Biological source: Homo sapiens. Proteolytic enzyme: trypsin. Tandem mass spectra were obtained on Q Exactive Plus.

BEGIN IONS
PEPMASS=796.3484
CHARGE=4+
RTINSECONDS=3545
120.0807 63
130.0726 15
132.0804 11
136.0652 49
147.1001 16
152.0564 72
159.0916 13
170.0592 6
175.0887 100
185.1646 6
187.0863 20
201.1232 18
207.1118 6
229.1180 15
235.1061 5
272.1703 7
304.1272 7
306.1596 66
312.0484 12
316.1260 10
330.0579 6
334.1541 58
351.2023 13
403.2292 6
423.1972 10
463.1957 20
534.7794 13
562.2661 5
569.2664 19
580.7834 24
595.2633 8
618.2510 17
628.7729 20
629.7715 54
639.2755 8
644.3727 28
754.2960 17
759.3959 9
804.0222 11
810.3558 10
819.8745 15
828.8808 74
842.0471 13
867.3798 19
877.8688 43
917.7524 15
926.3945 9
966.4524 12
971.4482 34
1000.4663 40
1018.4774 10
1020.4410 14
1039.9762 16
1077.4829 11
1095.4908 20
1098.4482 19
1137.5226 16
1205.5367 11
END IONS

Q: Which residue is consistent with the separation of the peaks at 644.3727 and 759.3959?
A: A difference of 115.0232 is observed; it matches aspartate (D), residue mass 115.0269.

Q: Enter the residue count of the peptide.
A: The peptide has 27 residues.

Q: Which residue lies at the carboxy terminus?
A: Arginine [R].

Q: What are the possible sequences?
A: FWEVISDEHGIDPTGTYHGDS[Phospho]DLQLDR
Confidence: 99%
Runners-up: none in contention

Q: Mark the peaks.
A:
828.8808	y15-H3PO4++
306.1596	a2
120.0807	immonium F
334.1541	b2
877.8688	y15++
1000.4663	y9-H3PO4
971.4482	y18-H3PO4++
644.3727	y5
463.1957	b3
1098.4482	y9
569.2664	y10-H3PO4++
201.1232	internal IS
618.2510	y10++
1137.5226	y10-H3PO4
1039.9762	y19-H3PO4++
229.1180	internal EV
1020.4410	y18++
159.0916	immonium W
1205.5367	y22-H3PO4++
316.1260	internal WE
423.1972	internal HGID
759.3959	y6
926.3945	y7
403.2292	y3
562.2661	b4

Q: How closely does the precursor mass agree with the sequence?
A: Calc. m/z 796.3489, error -0.7 ppm.

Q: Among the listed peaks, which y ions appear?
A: y3, y5, y6, y7, y9, y10, y15 and y18.

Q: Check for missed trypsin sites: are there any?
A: None were missed.

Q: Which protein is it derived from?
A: Tubulin beta chain (TUBB, P07437), residues 20 to 46.